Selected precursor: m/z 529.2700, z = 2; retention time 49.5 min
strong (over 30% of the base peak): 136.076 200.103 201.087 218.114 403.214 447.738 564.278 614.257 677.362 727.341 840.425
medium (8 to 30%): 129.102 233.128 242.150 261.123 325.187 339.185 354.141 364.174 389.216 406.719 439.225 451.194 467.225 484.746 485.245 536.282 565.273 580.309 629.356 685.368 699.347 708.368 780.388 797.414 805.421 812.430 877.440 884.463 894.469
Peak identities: imm. Y = 136.076, y2-H2O+ = 200.103, y2-NH3+ = 201.087, y2+ = 218.114, a2+ = 233.128, int(IQ) = 242.150, b2+ = 261.123, int(SEH) = 354.141, b6++ = 364.174, y8-NH3++ = 439.225, y8++ = 447.738, int(PSEH) = 451.194, int(SEHL) = 467.225, b8++ = 484.746, b8++ iso1 = 485.245, int(PSEHL) = 564.278, b5+ = 614.257, int(PSEHLI) = 677.362, a6+ = 699.347, b6+ = 727.341, y7-NH3+ = 780.388, y7+ = 797.414, a7+ = 812.430, b7+ = 840.425, y8-NH3+ = 877.440, y8+ = 894.469
Possible peptides:
- YPSEHLIQA, very strong
Molecular formula: C48H72N12O15 | Matched intensity: 80% | Backbone bonds with an ion: 6 of 8 | Precursor neutral mass: 1056.525 Da

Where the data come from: The sample was obtained from Homo sapiens. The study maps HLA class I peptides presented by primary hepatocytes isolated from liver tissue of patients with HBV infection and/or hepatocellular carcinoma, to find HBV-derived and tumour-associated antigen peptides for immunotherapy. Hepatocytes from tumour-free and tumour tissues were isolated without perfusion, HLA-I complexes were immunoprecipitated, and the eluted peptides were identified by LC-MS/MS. Sample details: extract: HLA-I bound peptides (immunoprecipitation). Digestion protocol: none (no protease). Note that the data were acquired on Orbitrap Fusion Lumos with HCD fragmentation.